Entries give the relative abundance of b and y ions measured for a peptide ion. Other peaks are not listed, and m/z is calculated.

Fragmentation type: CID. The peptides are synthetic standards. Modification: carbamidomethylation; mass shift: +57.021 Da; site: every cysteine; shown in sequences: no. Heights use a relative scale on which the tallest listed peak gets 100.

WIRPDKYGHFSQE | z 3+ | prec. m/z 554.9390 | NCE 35
* 228.640[1] (b3^2)
* 276.119[2] (y2)
* 277.166[1] (b4^2)
* 300.171[2] (b2)
* 324.143[1] (y5^2)
* 334.679[1] (b5^2)
* 352.654[1] (y6^2)
* 363.151[3] (y3)
* 398.727[2] (b6^2)
* 434.185[2] (y7^2)
* 456.272[3] (b3)
* 480.259[6] (b7^2)
* 498.233[5] (y8^2)
* 508.769[2] (b8^2)
* 510.219[4] (y4)
* 555.746[1] (y9^2)
* 577.299[25] (b9^2)
* 604.273[1] (y10^2)
* 647.278[1] (y5)
* 650.833[35] (b10^2)
* 668.352[8] (b5)
* 682.323[5] (y11^2)
* 694.349[27] (b11^2)
* 704.300[2] (y6)
* 738.865[8] (y12^2)
* 758.378[100] (b12^2)
* 796.446[5] (b6)
* 867.363[2] (y7)
* 959.510[1] (b7)
* 995.458[1] (y8)
* 1016.531[1] (b8)
* 1110.485[1] (y9)
* 1153.590[1] (b9)
* 1300.659[1] (b10)
* 1387.691[1] (b11)

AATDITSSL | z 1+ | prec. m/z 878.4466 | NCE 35
* 306.166[1] (y3)
* 359.156[7] (b4)
* 407.214[5] (y4)
* 472.240[38] (b5)
* 520.298[7] (y5)
* 573.288[42] (b6)
* 635.325[4] (y6)
* 660.320[46] (b7)
* 736.372[11] (y7)
* 747.352[100] (b8)
* 807.409[2] (y8)

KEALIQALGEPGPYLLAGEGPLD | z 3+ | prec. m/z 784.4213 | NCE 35
* 221.637[1] (b4^2)
* 247.129[3] (y2)
* 258.145[2] (b2)
* 278.179[1] (b5^2)
* 329.182[3] (b3)
* 342.208[2] (b6^2)
* 344.182[8] (y3)
* 377.727[13] (b7^2)
* 401.203[11] (y4)
* 434.269[27] (b8^2)
* 442.266[9] (b4)
* 462.779[5] (b9^2)
* 527.301[46] (b10^2)
* 530.246[5] (y5)
* 555.350[16] (b5)
* 575.827[2] (b11^2)
* 587.267[22] (y6)
* 604.338[4] (b12^2)
* 658.304[20] (y7)
* 683.409[25] (b6)
* 734.396[30] (b14^2)
* 754.446[48] (b7)
* 771.388[15] (y8)
* 790.938[5] (b15^2)
* 847.480[24] (b16^2)
* 867.530[9] (b8)
* 882.998[39] (b17^2)
* 884.472[16] (y9)
* 911.509[10] (b18^2)
* 924.551[20] (b9)
* 976.030[46] (b19^2)
* 1004.541[100] (b20^2)
* 1047.536[4] (y10)
* 1053.068[8] (b21^2)
* 1053.594[22] (b10)
* 1109.609[37] (b22^2)
* 1144.589[2] (y11)
* 1150.647[2] (b11)
* 1201.610[2] (y12)
* 1207.668[2] (b12)
* 1298.663[34] (y13)
* 1304.721[1] (b13)
* 1427.705[5] (y14)
* 1467.784[1] (b14)
* 1484.727[22] (y15)
* 1597.811[2] (y16)

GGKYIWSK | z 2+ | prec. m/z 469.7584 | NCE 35
* 147.113[7] (y1)
* 203.608[1] (b4^2)
* 234.145[19] (y2)
* 243.145[9] (b3)
* 260.150[3] (b5^2)
* 267.158[1] (y4^2)
* 348.689[2] (y5^2)
* 353.190[2] (b6^2)
* 396.706[5] (b7^2)
* 406.208[31] (b4)
* 412.737[30] (y6^2)
* 420.224[46] (y3)
* 441.248[26] (y7^2)
* 519.293[28] (b5)
* 533.308[43] (y4)
* 696.372[100] (y5)
* 705.372[26] (b6)
* 792.404[22] (b7)
* 824.466[3] (y6)
* 881.488[1] (y7)

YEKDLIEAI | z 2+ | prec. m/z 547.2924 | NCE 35
* 203.139[27] (y2)
* 293.113[15] (b2)
* 325.163[2] (b5^2)
* 332.182[17] (y3)
* 381.705[4] (b6^2)
* 401.239[3] (y7^2)
* 421.208[3] (b3)
* 445.266[12] (y4)
* 446.227[11] (b7^2)
* 465.761[5] (y8^2)
* 481.745[100] (b8^2)
* 536.235[8] (b4)
* 558.350[1] (y5)
* 649.319[18] (b5)
* 673.377[1] (y6)
* 762.403[55] (b6)
* 801.472[31] (y7)
* 891.446[60] (b7)
* 930.514[2] (y8)
* 962.483[34] (b8)

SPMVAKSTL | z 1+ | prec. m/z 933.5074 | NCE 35
* 316.133[11] (b3)
* 320.182[1] (y3)
* 415.201[41] (b4)
* 448.277[36] (y4)
* 486.238[100] (b5)
* 519.314[42] (y5)
* 614.333[79] (b6)
* 618.382[23] (y6)
* 701.365[87] (b7)
* 749.423[18] (y7)
* 802.413[86] (b8)
* 846.475[8] (y8)

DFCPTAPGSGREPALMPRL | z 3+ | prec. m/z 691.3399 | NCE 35
* 263.103[1] (b2)
* 288.203[1] (y2)
* 315.194[1] (y5^2)
* 385.256[2] (y3)
* 399.239[1] (y7^2)
* 423.133[14] (b3)
* 516.296[1] (y4)
* 520.186[1] (b4)
* 541.811[1] (y9^2)
* 570.321[1] (y10^2)
* 573.753[1] (b11^2)
* 613.837[1] (y11^2)
* 621.234[1] (b5)
* 629.380[1] (y5)
* 638.275[2] (b12^2)
* 642.348[1] (y12^2)
* 690.874[1] (y13^2)
* 700.417[1] (y6)
* 722.320[1] (b14^2)
* 726.393[3] (y14^2)
* 776.917[2] (y15^2)
* 778.862[1] (b15^2)
* 789.324[1] (b7)
* 797.470[2] (y7)
* 825.443[100] (y16^2)
* 844.382[1] (b16^2)
* 846.345[1] (b8)
* 905.459[10] (y17^2)
* 926.513[1] (y8)
* 933.377[1] (b9)
* 970.959[1] (b18^2)
* 978.993[1] (y18^2)
* 990.399[1] (b10)
* 1082.614[1] (y9)
* 1139.635[1] (y10)
* 1146.500[1] (b11)
* 1226.667[1] (y11)
* 1275.542[1] (b12)
* 1283.689[1] (y12)
* 1443.632[1] (b14)
* 1552.826[1] (y15)

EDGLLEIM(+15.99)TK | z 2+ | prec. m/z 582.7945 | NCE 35
* 245.077[2] (b2)
* 248.160[5] (y2)
* 302.098[3] (b3)
* 319.165[1] (y5^2)
* 375.707[1] (y6^2)
* 395.196[25] (y3)
* 415.182[13] (b4)
* 432.249[1] (y7^2)
* 460.760[2] (y8^2)
* 508.280[58] (y4)
* 518.273[1] (y9^2)
* 528.266[14] (b5)
* 637.323[100] (y5)
* 657.309[8] (b6)
* 750.407[86] (y6)
* 770.393[5] (b7)
* 863.491[2] (y7)
* 917.428[3] (b8)
* 920.512[10] (y8)
* 1018.476[2] (b9)
* 1035.539[1] (y9)

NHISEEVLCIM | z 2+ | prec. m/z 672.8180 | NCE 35
* 252.109[1] (b2)
* 263.142[7] (y2)
* 365.193[3] (b3)
* 405.193[1] (b7^2)
* 423.173[11] (y3)
* 452.225[2] (b4)
* 461.735[3] (b8^2)
* 536.257[12] (y4)
* 541.750[37] (b9^2)
* 581.268[7] (b5)
* 598.292[100] (b10^2)
* 615.797[23] (y10^2)
* 635.326[6] (y5)
* 710.310[5] (b6)
* 764.368[10] (y6)
* 809.379[15] (b7)
* 893.411[10] (y7)
* 922.463[25] (b8)
* 980.443[5] (y8)
* 1082.494[24] (b9)
* 1093.527[1] (y9)
* 1195.578[9] (b10)
* 1230.586[6] (y10)

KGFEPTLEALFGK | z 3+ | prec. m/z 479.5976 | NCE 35
* 147.113[1] (y1)
* 176.105[1] (y3^2)
* 186.124[2] (b2)
* 204.134[13] (y2)
* 231.621[1] (b4^2)
* 232.647[4] (y4^2)
* 268.166[7] (y5^2)
* 280.147[1] (b5^2)
* 330.671[20] (b6^2)
* 332.687[17] (y6^2)
* 333.192[17] (b3)
* 351.203[49] (y3)
* 387.213[20] (b7^2)
* 389.229[59] (y7^2)
* 451.735[62] (b8^2)
* 462.235[22] (b4)
* 464.287[46] (y4)
* 487.253[41] (b9^2)
* 488.279[11] (y9^2)
* 535.324[90] (y5)
* 543.795[29] (b10^2)
* 552.800[2] (y10^2)
* 559.287[3] (b5)
* 617.329[22] (b11^2)
* 626.335[2] (y11^2)
* 645.840[14] (b12^2)
* 654.845[1] (y12^2)
* 660.335[46] (b6)
* 664.366[100] (y6)
* 773.419[28] (b7)
* 777.451[16] (y7)
* 878.498[1] (y8)
* 902.462[8] (b8)
* 973.499[7] (b9)
* 975.551[1] (y9)
* 1086.583[1] (b10)

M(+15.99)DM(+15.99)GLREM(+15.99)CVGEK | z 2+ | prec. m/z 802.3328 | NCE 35
* 276.155[4] (y2)
* 333.177[8] (y3)
* 370.159[1] (y6^2)
* 410.105[5] (b3)
* 432.245[6] (y4)
* 433.181[2] (b7^2)
* 434.681[3] (y7^2)
* 512.731[1] (y8^2)
* 580.211[2] (b5)
* 592.276[5] (y5)
* 636.248[3] (b10^2)
* 671.302[100] (y11^2)
* 728.815[4] (y12^2)
* 729.280[27] (b12^2)
* 736.312[7] (b6)
* 739.311[16] (y6)
* 865.354[10] (b7)
* 868.354[4] (y7)
* 1012.390[3] (b8)
* 1024.455[1] (y8)
* 1172.420[4] (b9)
* 1194.561[1] (y10)
* 1271.489[10] (b10)
* 1328.510[3] (b11)
* 1341.596[1] (y11)
* 1457.553[6] (b12)